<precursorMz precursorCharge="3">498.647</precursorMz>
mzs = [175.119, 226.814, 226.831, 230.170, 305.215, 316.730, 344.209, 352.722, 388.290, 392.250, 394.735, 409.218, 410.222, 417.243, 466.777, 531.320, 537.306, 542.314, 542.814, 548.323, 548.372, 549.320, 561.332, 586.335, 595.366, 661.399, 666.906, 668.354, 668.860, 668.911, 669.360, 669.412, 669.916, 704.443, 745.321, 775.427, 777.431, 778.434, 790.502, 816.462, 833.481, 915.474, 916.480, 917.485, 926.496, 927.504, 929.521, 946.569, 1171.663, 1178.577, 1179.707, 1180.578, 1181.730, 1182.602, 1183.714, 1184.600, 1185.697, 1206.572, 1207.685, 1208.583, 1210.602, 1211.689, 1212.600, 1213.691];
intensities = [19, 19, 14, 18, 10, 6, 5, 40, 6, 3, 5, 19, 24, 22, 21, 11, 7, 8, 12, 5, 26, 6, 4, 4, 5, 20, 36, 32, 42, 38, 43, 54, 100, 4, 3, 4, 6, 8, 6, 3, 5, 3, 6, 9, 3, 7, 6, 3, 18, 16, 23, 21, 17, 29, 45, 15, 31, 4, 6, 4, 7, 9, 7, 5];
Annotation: 548.372: y2, 790.502: y4, 669.412: y6^2, 704.443: b3, 352.722: b3^2, 833.481: b4, 417.243: b4^2, 946.569: b5, 344.209: b3-NH3^2, 816.462: b4-NH3, 305.215: intact tag
First choice: RK(+304.21)DELPK(+304.21)
Probability correct: 80%
Other candidates: anything else (confidence 20%)

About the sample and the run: The digest was prepared with trypsin. The peptides were measured on Orbitrap Fusion Lumos.